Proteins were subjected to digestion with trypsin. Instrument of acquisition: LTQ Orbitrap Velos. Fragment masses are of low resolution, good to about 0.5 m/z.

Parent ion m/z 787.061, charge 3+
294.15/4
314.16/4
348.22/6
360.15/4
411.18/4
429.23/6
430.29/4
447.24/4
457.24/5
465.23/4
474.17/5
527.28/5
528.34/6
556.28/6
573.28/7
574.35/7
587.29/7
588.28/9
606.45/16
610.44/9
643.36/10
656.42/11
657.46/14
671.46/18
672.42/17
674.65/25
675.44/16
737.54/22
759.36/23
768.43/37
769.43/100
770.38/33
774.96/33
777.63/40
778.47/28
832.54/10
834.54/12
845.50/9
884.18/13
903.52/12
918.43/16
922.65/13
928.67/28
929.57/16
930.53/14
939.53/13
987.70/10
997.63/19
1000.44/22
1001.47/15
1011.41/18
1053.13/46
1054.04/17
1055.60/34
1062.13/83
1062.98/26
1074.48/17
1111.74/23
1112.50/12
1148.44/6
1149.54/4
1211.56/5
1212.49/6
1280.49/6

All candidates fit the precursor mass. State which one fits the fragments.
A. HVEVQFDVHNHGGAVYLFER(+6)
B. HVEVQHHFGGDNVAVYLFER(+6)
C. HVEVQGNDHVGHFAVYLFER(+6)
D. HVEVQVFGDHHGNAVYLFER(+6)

D, that is, HVEVQVFGDHHGNAVYLFER(+6).

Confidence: 0.99
Matched peaks:
348.22	b3-H2O
447.24	b4-H2O
457.24	y3
465.23	b4
606.45	y10++
643.36	b11++
832.54	y6
834.54	y14++
884.18	y15++
903.52	y7
997.63	y17++
1000.44	y8-NH3
1001.47	y8-NH3 iso1
1011.41	b9
1053.13	y18-H2O++
1062.13	y18++
1074.48	y9
1111.74	y19++
1148.44	b10
1149.54	b10 iso1
1211.56	y10